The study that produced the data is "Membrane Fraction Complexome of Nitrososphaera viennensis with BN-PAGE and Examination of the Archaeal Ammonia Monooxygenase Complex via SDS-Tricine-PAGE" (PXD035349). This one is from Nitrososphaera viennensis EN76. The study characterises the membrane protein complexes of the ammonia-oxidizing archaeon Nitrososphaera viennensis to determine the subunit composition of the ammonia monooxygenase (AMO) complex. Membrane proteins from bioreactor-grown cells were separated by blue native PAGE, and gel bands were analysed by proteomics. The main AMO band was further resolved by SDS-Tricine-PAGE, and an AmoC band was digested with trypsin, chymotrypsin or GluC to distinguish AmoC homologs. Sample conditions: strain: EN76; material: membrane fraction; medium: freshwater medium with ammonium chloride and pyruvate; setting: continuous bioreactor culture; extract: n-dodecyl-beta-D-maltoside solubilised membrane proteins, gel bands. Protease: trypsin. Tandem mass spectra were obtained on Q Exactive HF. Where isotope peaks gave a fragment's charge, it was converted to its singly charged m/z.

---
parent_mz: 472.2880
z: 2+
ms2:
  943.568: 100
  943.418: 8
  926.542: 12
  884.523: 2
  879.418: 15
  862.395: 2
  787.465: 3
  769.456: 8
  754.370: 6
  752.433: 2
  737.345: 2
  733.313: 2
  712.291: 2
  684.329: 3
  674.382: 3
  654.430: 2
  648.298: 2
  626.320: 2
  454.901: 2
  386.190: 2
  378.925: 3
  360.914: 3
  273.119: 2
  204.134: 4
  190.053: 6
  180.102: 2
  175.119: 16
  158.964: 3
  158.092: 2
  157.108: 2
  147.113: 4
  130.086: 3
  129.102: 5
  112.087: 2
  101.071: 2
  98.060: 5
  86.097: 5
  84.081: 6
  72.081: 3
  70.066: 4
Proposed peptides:
1) RIVLTADR - firm
Modifications: none; Chemical formula: C40H74N14O12; Theoretical neutral mass: 942.5611 Da; Mass error: +0.4 ppm; Explained intensity: 58%; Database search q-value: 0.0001; Neutral mass: 942.561 Da
Labelled peaks: [(72.081, "imm V"), (86.097, "imm L/I"), (112.087, "imm R-NH3"), (157.108, "y(1)-H2O"), (158.092, "y(1)-NH3"), (175.119, "y(1)"), (273.119, "y(2)-NH3"), (654.430, "b(6)"), (674.382, "y(6)"), (752.433, "b(7)-NH3"), (769.456, "b(7)"), (787.465, "y(7)"), (943.568, "p")]